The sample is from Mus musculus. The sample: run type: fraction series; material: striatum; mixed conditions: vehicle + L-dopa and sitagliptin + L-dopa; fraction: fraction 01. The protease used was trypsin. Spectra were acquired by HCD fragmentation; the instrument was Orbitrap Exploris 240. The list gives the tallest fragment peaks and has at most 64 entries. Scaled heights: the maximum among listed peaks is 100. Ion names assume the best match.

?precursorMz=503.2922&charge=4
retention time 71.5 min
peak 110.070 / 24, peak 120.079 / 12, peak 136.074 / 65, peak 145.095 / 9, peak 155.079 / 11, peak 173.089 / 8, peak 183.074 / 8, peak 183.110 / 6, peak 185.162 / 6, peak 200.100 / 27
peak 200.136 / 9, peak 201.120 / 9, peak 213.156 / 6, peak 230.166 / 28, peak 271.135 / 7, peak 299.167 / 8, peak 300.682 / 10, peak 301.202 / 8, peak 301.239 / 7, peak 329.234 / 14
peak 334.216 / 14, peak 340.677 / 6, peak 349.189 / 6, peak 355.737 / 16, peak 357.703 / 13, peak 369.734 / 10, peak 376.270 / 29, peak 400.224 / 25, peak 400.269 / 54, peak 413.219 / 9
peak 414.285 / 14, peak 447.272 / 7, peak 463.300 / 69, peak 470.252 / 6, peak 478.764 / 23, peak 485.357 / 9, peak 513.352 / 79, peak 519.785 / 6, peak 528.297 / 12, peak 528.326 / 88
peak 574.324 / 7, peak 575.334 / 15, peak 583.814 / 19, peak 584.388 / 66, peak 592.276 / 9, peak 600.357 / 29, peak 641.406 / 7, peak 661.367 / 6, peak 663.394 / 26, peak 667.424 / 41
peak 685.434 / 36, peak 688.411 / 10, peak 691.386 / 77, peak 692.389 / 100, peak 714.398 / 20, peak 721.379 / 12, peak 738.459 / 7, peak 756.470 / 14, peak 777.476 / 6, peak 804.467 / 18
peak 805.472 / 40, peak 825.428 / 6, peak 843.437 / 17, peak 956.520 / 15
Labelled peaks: 376.270 (y1); 463.300 (y2); 600.357 (y3); 300.682 (y3(2+)); 714.398 (y4); 357.703 (y4(2+)); 843.437 (y5); 956.520 (y6); 478.764 (y6(2+)); 528.297 (y7(2+)); 329.234 (b1); 400.269 (b2); 513.352 (b3); 584.388 (b4); 685.434 (b5); 756.470 (b6); 349.189 (y4-NH3(2+)); 825.428 (y5-H2O); 413.219 (y5-H2O(2+)); 470.252 (y6-NH3(2+)); 519.785 (y7-NH3(2+)); 583.814 (y8-NH3(2+)); 667.424 (b5-H2O); 738.459 (b6-H2O); 301.239 (a1); 485.357 (a3); 145.095 (internal AT-CO); 155.079 (internal AT-H2O); 173.089 (internal AT); 185.162 (internal VL-CO); 200.100 (internal AQ); 213.156 (internal VL); 271.135 (internal AAQ); 299.167 (internal AQV); 110.070 (immonium H); 230.166 (tag ion)
First choice: [TMT6plex]-VALATAAQVLENHSK[TMT6plex]
Confidence in the match: firm, 99%
Other contenders: n/a
Modifications: a TMT 6/10/11-plex tag on the N-terminus and a TMT 6/10/11-plex tag on K15
Elemental formula: C83[13C]8H154N22[15N]2O26
Monoisotopic mass: 2009.1675 Da
Precursor error: -13.8 ppm
Share of listed intensity explained: 54%
Cleavages seen: 13 of 14
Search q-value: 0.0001
Order not fixed by the main ion series: A7-Q8